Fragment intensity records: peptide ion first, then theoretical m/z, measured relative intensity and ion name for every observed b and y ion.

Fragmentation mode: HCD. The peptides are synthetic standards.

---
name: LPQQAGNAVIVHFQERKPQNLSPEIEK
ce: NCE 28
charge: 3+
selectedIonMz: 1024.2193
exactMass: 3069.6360
mass_to_charge: [147.113, 211.144, 276.155, 339.203, 389.239, 467.261, 538.298, 595.320, 614.844, 615.335, 702.367, 709.363, 719.904, 780.400, 848.455, 879.468, 921.989, 929.494, 959.026, 990.518, 1040.053, 1091.621, 1096.595, 1128.603, 1146.129, 1154.605, 1181.647, 1185.146, 1228.680, 1238.669, 1267.180, 1277.188, 1282.700, 1302.698, 1341.709, 1366.728, 1398.251, 1430.757, 1438.801]
RelativeIntensity: [8, 46, 21, 38, 12, 63, 75, 8, 8, 96, 42, 12, 17, 12, 12, 21, 25, 17, 17, 42, 38, 17, 38, 8, 33, 38, 25, 8, 25, 21, 83, 8, 8, 100, 8, 46, 8, 21, 8]
ann: ["y1", "b2", "y2", "b3", "y3", "b4", "b5", "b6", "b12²⁺", "y5", "y6", "b7", "y12²⁺", "b8", "y14²⁺", "b9", "y15²⁺", "y8", "b17²⁺", "y16²⁺", "y17²⁺", "b11", "y18²⁺", "b20²⁺", "y19²⁺", "y10", "y20²⁺", "b21²⁺", "b12", "y21²⁺", "y22²⁺", "b23²⁺", "y11", "y23²⁺", "b24²⁺", "y24²⁺", "b25²⁺", "y25²⁺", "y12"]

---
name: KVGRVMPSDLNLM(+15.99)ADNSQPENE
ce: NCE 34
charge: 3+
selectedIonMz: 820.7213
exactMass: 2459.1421
mass_to_charge: [148.060, 262.103, 391.146, 441.293, 485.761, 488.199, 540.362, 542.303, 599.324, 655.866, 671.402, 729.384, 764.902, 822.416, 879.437, 922.953, 970.514, 986.983, 1083.598, 1197.641, 1310.725]
RelativeIntensity: [31, 76, 6, 5, 15, 100, 6, 10, 39, 25, 36, 13, 3, 13, 9, 12, 29, 12, 11, 10, 6]
ann: ["y1", "y2", "y3", "b4", "b9²⁺", "y4", "b5", "b10²⁺", "b11²⁺", "b12²⁺", "b6", "b13²⁺", "b14²⁺", "b15²⁺", "b16²⁺", "b17²⁺", "b9", "b18²⁺", "b10", "b11", "b12"]

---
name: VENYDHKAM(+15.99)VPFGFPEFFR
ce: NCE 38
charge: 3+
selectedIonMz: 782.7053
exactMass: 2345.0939
mass_to_charge: [175.119, 229.118, 322.187, 343.161, 348.179, 469.256, 479.225, 552.743, 572.285, 598.298, 695.351, 758.310, 842.420, 886.405, 899.441, 939.430, 957.442, 1046.509, 1059.499, 1104.478, 1143.562, 1203.546, 1242.631, 1460.703]
RelativeIntensity: [20, 36, 4, 13, 10, 22, 4, 4, 4, 11, 79, 8, 15, 9, 66, 6, 7, 44, 1, 7, 100, 2, 8, 1]
ann: ["y1", "b2", "y2", "b3", "y5²⁺", "y3", "b8²⁺", "b9²⁺", "y9²⁺", "y4", "y5", "b6", "y6", "b7", "y7", "b16²⁺", "b8", "y8", "y17²⁺", "b9", "y9", "b10", "y10", "y12"]

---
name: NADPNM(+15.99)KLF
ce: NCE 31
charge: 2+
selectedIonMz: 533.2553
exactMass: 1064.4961
mass_to_charge: [166.086, 186.087, 279.170, 301.114, 383.202, 394.174, 407.265, 440.715, 554.301, 659.245, 668.344, 765.396, 787.340, 880.423, 900.424]
RelativeIntensity: [48, 100, 7, 31, 46, 4, 11, 6, 9, 6, 9, 77, 7, 15, 8]
ann: ["y1", "b2", "y2", "b3", "y6²⁺", "b7²⁺", "y3", "y7²⁺", "y4", "b6", "y5", "y6", "b7", "y7", "b8"]

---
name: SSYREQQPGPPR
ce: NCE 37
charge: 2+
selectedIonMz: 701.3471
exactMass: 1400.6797
mass_to_charge: [175.071, 175.119, 272.172, 369.224, 376.172, 426.246, 440.201, 494.236, 517.239, 523.299, 532.783, 614.315, 623.278, 651.357, 751.337, 779.416, 879.396, 908.458, 1033.470]
RelativeIntensity: [8, 22, 9, 22, 6, 11, 10, 18, 5, 100, 5, 9, 10, 19, 26, 30, 58, 49, 61]
ann: ["b2", "y1", "y2", "y3", "b6²⁺", "y4", "b7²⁺", "b4", "b9²⁺", "y5", "y9²⁺", "y10²⁺", "b5", "y6", "b6", "y7", "b7", "y8", "b9"]

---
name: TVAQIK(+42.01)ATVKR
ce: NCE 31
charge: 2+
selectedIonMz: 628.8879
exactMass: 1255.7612
mass_to_charge: [175.119, 201.123, 272.160, 303.214, 372.740, 400.219, 402.282, 429.282, 493.311, 503.330, 513.303, 528.830, 574.367, 578.364, 683.409, 744.473, 754.446, 857.557, 985.615, 1056.652]
RelativeIntensity: [17, 54, 17, 8, 5, 20, 6, 15, 16, 16, 3, 100, 45, 12, 2, 87, 2, 70, 36, 87]
ann: ["y1", "b2", "b3", "y2", "y6²⁺", "b4", "y3", "y7²⁺", "y8²⁺", "y4", "b5", "y9²⁺", "y5", "y10²⁺", "b6", "y6", "b7", "y7", "y8", "y9"]

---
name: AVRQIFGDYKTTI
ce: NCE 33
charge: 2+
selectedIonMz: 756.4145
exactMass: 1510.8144
mass_to_charge: [132.102, 171.113, 233.150, 327.214, 334.197, 455.272, 462.292, 525.772, 568.357, 589.819, 625.356, 640.343, 690.867, 715.425, 772.446, 797.404, 887.473, 1050.537, 1178.632, 1279.679]
RelativeIntensity: [2, 2, 10, 7, 3, 4, 7, 1, 13, 3, 6, 49, 14, 16, 6, 1, 100, 45, 29, 2]
ann: ["y1", "b2", "y2", "b3", "y3", "b4", "y4", "b9²⁺", "b5", "b10²⁺", "y5", "b11²⁺", "b12²⁺", "b6", "b7", "y7", "b8", "b9", "b10", "b11"]

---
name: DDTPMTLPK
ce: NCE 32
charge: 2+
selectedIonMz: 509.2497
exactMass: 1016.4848
mass_to_charge: [147.113, 231.061, 244.166, 332.109, 343.699, 357.250, 394.223, 458.297, 589.338, 686.391, 787.438]
RelativeIntensity: [14, 56, 51, 12, 51, 8, 11, 13, 17, 100, 14]
ann: ["y1", "b2", "y2", "b3", "y6²⁺", "y3", "y7²⁺", "y4", "y5", "y6", "y7"]

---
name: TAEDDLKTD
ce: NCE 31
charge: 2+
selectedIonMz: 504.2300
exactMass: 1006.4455
mass_to_charge: [134.045, 173.092, 235.092, 302.135, 363.187, 387.187, 417.162, 418.188, 453.706, 476.271, 532.189, 591.298, 645.273, 706.325, 773.368, 835.368, 906.405]
RelativeIntensity: [7, 100, 18, 9, 38, 1, 3, 2, 4, 19, 4, 15, 2, 33, 3, 66, 14]
ann: ["y1", "b2", "y2", "b3", "y3", "b7²⁺", "b4", "y7²⁺", "y8²⁺", "y4", "b5", "y5", "b6", "y6", "b7", "y7", "y8"]

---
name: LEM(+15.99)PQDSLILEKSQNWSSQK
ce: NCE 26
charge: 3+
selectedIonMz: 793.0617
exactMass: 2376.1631
mass_to_charge: [243.134, 390.169, 449.235, 546.775, 611.297, 635.315, 667.839, 724.381, 749.358, 824.439, 881.952, 930.424, 945.981, 964.448, 994.508, 1068.026, 1092.543, 1132.547, 1221.586, 1334.670]
RelativeIntensity: [16, 20, 2, 2, 1, 1, 4, 2, 1, 5, 5, 1, 4, 5, 100, 19, 2, 1, 1, 1]
ann: ["b2", "b3", "y4", "y9²⁺", "y10²⁺", "y5", "y11²⁺", "y12²⁺", "y6", "y14²⁺", "y15²⁺", "b8", "y16²⁺", "y8", "y17²⁺", "y18²⁺", "y9", "y19²⁺", "y10", "y11"]

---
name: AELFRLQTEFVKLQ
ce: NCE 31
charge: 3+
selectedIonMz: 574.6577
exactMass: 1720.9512
mass_to_charge: [147.076, 201.087, 260.160, 314.171, 388.255, 487.324, 631.367, 634.392, 704.901, 730.425, 761.443, 763.435, 825.964, 858.483, 864.483, 959.531, 1088.573]
RelativeIntensity: [11, 77, 21, 13, 29, 17, 11, 26, 54, 7, 100, 10, 8, 11, 7, 4, 5]
ann: ["y1", "b2", "y2", "b3", "y3", "y4", "y10²⁺", "y5", "y11²⁺", "b6", "y12²⁺", "y6", "y13²⁺", "b7", "y7", "b8", "b9"]

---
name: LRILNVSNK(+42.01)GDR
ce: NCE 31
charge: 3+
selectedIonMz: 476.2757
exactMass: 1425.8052
mass_to_charge: [175.119, 259.140, 270.192, 290.146, 305.705, 316.162, 347.167, 355.240, 359.678, 383.277, 398.756, 496.361, 517.273, 540.830, 610.404, 631.316, 709.472, 718.348, 796.504, 817.416, 910.547]
RelativeIntensity: [18, 4, 7, 3, 8, 2, 39, 1, 3, 8, 3, 19, 27, 5, 100, 63, 26, 55, 4, 5, 8]
ann: ["y1", "y4²⁺", "b2", "y2", "b5²⁺", "y5²⁺", "y3", "b6²⁺", "y6²⁺", "b3", "b7²⁺", "b4", "y4", "b9²⁺", "b5", "y5", "b6", "y6", "b7", "y7", "b8"]

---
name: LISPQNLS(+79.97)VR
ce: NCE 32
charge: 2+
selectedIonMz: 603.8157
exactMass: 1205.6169
mass_to_charge: [175.119, 227.175, 274.187, 314.207, 441.186, 447.216, 490.732, 668.313, 893.424, 980.456, 1093.540]
RelativeIntensity: [24, 100, 35, 33, 16, 66, 40, 22, 52, 55, 2]
ann: ["y1", "b2", "y2", "b3", "y3", "y7²⁺", "y8²⁺", "y5", "y7", "y8", "y9"]